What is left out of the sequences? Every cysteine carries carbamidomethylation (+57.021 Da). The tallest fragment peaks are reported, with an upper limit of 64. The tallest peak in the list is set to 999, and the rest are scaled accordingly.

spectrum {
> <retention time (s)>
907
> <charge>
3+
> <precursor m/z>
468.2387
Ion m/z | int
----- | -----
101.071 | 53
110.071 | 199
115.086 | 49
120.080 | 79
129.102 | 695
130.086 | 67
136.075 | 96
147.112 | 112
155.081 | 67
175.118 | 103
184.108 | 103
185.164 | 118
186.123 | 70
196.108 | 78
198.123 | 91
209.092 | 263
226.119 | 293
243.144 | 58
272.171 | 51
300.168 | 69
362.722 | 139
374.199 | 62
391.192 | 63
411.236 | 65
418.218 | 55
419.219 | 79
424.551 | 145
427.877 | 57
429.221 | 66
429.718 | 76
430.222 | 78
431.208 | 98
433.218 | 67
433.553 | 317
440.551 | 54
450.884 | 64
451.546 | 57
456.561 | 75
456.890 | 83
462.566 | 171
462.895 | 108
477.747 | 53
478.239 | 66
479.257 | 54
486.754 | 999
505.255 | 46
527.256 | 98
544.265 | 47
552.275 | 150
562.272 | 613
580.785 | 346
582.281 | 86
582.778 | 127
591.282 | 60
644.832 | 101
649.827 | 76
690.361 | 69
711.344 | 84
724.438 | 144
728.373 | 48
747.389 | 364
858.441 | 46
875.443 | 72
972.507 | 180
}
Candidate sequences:
* NKGMPQGKGSWGR, firm, 99%
Theoretical neutral mass: 1401.6936 Da
Precursor error: +0.5 ppm
Bonds covered: 11 of 12
Residues the ladder does not order: W11-G12
Fragment matches: 101.071: Q immonium; 175.118: y1; 186.123: int. KG; 226.119: b2-NH3; 243.144: b2; 272.171: a3; 300.168: b3; 374.199: y7++; 411.236: int. PQGK; 418.218: y3; 429.221: y8-H2O++; 429.718: y8-NH3++; 430.222: y12+++; 431.208: b4; 462.566: parent-NH3+++; 477.747: y9-H2O++; 478.239: y9-NH3++; 486.754: y9++; 505.255: y4; 544.265: y5-H2O; 552.275: y10++; 562.272: y5; 580.785: y11++; 644.832: y12++; 690.361: y6; 747.389: y7; 875.443: y8; 972.507: y9

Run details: Recorded for this sample: run type: standard. The data were collected using HCD fragmentation. The peptides are synthetic standards.